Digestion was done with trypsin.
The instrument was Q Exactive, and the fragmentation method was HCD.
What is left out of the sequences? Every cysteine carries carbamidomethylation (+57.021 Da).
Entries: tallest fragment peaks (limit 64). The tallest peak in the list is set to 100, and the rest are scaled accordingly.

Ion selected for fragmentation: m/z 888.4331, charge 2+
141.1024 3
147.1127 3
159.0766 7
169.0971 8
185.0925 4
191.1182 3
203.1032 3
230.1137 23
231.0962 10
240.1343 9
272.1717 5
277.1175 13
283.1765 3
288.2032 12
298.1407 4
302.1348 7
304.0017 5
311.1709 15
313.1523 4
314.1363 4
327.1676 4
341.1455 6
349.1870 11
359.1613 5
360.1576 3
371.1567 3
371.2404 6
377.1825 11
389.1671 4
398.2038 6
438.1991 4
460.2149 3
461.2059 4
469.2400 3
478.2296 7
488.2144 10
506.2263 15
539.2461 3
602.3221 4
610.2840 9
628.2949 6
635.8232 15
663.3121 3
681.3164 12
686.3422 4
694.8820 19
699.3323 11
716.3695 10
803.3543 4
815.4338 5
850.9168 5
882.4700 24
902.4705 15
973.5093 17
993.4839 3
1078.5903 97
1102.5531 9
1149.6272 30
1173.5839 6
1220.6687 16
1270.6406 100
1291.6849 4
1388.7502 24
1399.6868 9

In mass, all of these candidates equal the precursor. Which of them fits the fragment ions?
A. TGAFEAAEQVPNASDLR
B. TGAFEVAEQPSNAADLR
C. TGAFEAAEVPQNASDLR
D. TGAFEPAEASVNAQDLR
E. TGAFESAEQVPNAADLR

Answer: D (TGAFEPAEASVNAQDLR). Matching the b and y ions to the spectrum gives 8 for A, 8 for B, 8 for C, 16 for D and 8 for E.

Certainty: 0.99
Annotation:
* 159.0766 = b2
* 230.1137 = b3
* 288.2032 = y2
* 298.1407 = internal EPA
* 349.1870 = a4
* 377.1825 = b4
* 478.2296 = a5
* 488.2144 = b5-H2O
* 506.2263 = b5
* 602.3221 = y5
* 635.8232 = y12++
* 716.3695 = y6
* 803.3543 = b8
* 815.4338 = y7
* 902.4705 = y8
* 973.5093 = y9
* 1102.5531 = y10
* 1173.5839 = y11
* 1270.6406 = y12
* 1399.6868 = y13
Likely also present: TEASPAAAPVPVAEDVPR, charge 2, m/z 888.96; its peaks: b2 231.0962, y2 272.1717, b3 302.1348, y3 371.2404, b4 389.1671, b7 628.2949, b8 699.3323, y8 882.4700, y10 1078.5903, y11 1149.6272, y12 1220.6687, y14 1388.7502